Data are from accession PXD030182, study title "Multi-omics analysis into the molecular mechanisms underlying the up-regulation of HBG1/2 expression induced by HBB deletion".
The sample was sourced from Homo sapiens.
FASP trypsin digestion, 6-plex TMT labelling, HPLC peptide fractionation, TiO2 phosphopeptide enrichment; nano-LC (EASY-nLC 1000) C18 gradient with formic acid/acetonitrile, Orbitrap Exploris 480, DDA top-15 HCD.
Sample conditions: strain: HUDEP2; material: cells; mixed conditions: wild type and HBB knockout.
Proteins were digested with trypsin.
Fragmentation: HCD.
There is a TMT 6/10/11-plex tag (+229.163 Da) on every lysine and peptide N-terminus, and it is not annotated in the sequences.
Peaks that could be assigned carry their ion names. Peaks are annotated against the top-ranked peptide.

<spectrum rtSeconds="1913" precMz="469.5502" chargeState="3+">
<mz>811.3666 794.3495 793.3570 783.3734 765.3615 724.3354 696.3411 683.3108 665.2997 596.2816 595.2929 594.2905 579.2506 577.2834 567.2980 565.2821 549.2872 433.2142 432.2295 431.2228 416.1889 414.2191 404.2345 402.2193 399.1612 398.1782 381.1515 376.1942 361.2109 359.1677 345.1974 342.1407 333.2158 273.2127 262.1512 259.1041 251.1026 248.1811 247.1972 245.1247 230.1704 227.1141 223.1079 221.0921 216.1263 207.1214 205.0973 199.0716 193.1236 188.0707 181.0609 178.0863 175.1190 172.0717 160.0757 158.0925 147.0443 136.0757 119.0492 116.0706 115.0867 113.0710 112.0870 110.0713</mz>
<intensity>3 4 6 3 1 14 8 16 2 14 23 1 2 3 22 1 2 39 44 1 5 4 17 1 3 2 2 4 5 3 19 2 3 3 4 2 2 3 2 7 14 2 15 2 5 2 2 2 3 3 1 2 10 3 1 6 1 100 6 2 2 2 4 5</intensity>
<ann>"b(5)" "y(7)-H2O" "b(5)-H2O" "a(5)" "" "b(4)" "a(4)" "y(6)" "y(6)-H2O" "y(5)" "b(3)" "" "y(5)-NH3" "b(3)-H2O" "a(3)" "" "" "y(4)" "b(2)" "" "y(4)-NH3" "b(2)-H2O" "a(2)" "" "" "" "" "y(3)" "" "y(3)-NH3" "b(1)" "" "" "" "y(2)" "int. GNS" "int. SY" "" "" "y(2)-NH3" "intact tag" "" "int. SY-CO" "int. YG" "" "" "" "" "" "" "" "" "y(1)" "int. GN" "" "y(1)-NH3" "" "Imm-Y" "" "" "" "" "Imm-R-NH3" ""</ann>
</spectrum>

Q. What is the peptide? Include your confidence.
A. DSYESYGNSR, probability 99%